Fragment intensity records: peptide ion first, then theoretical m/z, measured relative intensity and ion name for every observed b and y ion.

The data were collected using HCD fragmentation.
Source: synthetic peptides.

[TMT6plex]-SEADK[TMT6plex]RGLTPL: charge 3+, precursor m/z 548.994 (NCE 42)
229.1547	100	y2
317.2022	11	b1
330.2024	6	y3
446.2448	19	b2
495.2870	15	b5(2+)
507.3371	59	y7(2+)
517.2819	10	b3
573.3376	2	b6(2+)
600.3691	6	y9(2+)
601.8483	2	b7(2+)
632.3089	64	b4
658.3903	2	b8(2+)
664.8904	5	y10(2+)
708.9142	7	b9(2+)

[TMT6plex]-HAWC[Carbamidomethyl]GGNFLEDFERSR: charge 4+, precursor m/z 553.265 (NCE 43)
175.1190	27	y1
184.1182	7	b1(2+)
209.6297	6	y3(2+)
219.6367	2	b2(2+)
262.1510	15	y2
312.6764	16	b3(2+)
347.6852	52	y5(2+)
367.2291	99	b1
392.6917	7	b4(2+)
405.1987	15	y6(2+)
418.2521	10	y3
438.2662	100	b2
449.7132	4	b6(2+)
469.7200	10	y7(2+)
526.2620	16	y8(2+)
599.7962	10	y9(2+)
624.3455	17	b3
656.8177	3	y10(2+)
685.3284	5	y11(2+)
694.3631	9	y5
713.8391	18	y12(2+)
793.8544	10	y13(2+)
922.4127	7	y15(2+)

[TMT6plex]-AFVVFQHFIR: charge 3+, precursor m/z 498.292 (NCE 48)
175.1190	43	y1
286.6688	5	y4(2+)
288.2030	12	y2
301.2073	97	b1
435.2714	17	y3
448.2757	100	b2
547.3442	42	b3
572.3303	8	y4
646.4125	9	b4
700.3889	2	y5
847.4573	2	y6

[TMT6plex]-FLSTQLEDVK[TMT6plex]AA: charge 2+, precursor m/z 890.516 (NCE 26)
377.2386	56	b1
490.3227	54	b2
518.3500	34	y3
577.3547	32	b3
617.4184	100	y4
678.4024	20	b4
732.4453	22	y5
806.4610	20	b5
810.4741	91	b10(2+)
845.9926	84	b11(2+)
861.4879	25	y6
919.5450	19	b6
974.5720	18	y7
1048.5876	11	b7
1102.6306	14	y8
1163.6146	35	b8
1203.6782	9	y9
1262.6830	8	b9
1290.7102	15	y10
1403.7943	11	y11

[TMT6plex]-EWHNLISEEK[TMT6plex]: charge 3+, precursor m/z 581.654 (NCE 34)
341.6791	21	b3(2+)
359.2128	2	b1
376.2757	8	y1
398.7006	100	b4(2+)
455.2426	42	b5(2+)
505.3183	10	y2
511.7847	4	b6(2+)
545.2921	2	b2
555.3007	2	b7(2+)
634.3609	8	y3
682.3510	8	b3
721.3929	46	y4
796.3940	2	b4
834.4770	15	y5
909.4780	1	b5
947.5611	3	y6

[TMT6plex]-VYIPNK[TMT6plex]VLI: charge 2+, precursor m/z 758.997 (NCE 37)
329.2386	62	b1
456.8076	4	y6(2+)
492.3019	93	b2
587.3734	42	b6(2+)
605.3860	67	b3
636.9077	51	b7(2+)
693.4497	27	b8(2+)
701.5123	9	y4
702.4388	25	b4
815.5552	5	y5
816.4817	4	b5
912.6080	100	y6
1025.6920	13	y7
1188.7554	18	y8